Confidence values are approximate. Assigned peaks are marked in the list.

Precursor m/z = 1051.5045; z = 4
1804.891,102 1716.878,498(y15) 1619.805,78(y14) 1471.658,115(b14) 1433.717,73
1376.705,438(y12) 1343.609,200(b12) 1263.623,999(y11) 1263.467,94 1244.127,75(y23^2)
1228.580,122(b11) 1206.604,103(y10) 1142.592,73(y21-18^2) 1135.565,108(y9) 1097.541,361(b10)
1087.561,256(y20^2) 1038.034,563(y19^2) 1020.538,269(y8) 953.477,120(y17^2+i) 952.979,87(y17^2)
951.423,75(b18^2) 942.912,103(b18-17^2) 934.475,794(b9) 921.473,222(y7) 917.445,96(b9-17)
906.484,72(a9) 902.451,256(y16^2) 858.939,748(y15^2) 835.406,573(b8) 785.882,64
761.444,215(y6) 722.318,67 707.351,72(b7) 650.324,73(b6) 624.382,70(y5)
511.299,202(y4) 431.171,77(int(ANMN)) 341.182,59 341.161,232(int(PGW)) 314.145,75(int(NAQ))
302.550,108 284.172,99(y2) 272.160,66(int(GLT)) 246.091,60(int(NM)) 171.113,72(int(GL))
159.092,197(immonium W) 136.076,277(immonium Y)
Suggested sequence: IIHDNGGQVYMDGANMNAQVGLTSPGWIGADVC(+57.02)HLNLHK
Reliability: very high
Elemental formula: C181H280N54O56S3; Matched intensity: 94%; Bond coverage: 26 of 38; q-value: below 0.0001; Source protein: Glycine cleavage system P protein (KK1_004834, A0A151TYW0); Position in protein: 738-776; Stretches of unproven order: I1-G6, G13-A14, N15-M16, N17-A18, G21-L22, G26-W27, N36-L37, H38-K39

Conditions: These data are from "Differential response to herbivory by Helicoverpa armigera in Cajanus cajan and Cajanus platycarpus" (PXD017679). Sample organism: Cajanus cajan. Experimental condition: material: leaf. Proteolysis: trypsin. Mass spectrometer: Q Exactive HF.